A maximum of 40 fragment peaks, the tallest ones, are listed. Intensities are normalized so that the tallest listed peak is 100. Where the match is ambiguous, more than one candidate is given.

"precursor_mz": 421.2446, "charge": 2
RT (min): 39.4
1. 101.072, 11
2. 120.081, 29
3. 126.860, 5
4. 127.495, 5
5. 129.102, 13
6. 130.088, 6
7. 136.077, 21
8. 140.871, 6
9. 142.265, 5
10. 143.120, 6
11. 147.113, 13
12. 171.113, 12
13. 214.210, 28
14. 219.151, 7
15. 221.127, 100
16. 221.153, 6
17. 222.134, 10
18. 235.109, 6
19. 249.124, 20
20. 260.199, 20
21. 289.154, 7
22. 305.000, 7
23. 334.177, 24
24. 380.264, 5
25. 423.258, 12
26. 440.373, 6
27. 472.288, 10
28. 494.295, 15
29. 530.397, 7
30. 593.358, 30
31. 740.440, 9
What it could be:
1. TFVAYLK [secure]
Molecular formula: C42H64N8O10
Mass error: +0.1 ppm
Bonds covered: 6 of 6
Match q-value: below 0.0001
Order not shown by the fragments: none
Peak annotations:
120.081 → imm(F)
129.102 → y1-H2O
130.088 → y1-NH3
136.077 → imm(Y)
143.120 → int VA-CO
147.113 → y1
171.113 → int VA
221.127 → a2
235.109 → int AY
249.124 → b2
260.199 → y2
334.177 → int VAY
423.258 → y3
494.295 → y4
593.358 → y5
740.440 → y6

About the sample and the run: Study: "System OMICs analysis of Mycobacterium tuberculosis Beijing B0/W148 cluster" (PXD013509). Origin (species): Mycobacterium tuberculosis. The sample: material: cells; medium: Middlebrook 7H9 with OADC; extract: whole-cell lysate, in-gel trypsin digest. The peptides result from digestion with trypsin. The data come from Q Exactive.